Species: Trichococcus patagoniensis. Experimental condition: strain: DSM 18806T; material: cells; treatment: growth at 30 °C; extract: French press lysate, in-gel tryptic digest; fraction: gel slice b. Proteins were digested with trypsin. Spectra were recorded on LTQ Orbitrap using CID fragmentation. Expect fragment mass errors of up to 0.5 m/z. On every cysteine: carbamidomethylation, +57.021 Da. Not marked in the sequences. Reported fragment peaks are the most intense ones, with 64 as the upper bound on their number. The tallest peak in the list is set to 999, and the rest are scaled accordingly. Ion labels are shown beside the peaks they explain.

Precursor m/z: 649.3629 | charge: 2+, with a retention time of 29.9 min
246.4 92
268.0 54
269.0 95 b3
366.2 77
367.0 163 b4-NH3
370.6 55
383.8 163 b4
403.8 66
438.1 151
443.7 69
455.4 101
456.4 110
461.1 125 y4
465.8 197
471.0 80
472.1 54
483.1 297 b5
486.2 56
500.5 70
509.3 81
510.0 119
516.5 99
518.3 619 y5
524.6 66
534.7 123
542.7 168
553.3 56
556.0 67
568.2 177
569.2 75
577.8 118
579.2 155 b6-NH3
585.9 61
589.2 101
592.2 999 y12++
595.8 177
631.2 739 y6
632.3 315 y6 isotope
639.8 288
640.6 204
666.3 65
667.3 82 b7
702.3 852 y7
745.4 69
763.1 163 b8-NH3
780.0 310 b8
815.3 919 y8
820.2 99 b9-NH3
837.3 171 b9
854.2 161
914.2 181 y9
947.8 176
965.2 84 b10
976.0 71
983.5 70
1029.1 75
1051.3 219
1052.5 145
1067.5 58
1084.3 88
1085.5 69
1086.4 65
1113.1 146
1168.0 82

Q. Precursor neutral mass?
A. By the relation M = (m/z − 1.00728) × 2, M is 1296.711 Da.

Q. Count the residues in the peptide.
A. Residues: 13.

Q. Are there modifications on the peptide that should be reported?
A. The answer is no.

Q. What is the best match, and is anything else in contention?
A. {"NPGDVLAIGQSVK": "99%"}

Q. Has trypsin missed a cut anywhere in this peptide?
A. There are none.

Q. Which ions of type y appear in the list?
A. y4, y5, y6, y7, y8, y9 and y12.

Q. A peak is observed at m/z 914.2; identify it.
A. The annotation at m/z 914.2 is y9, which stands for the last 9 residues (VLAIGQSVK), charge 1+.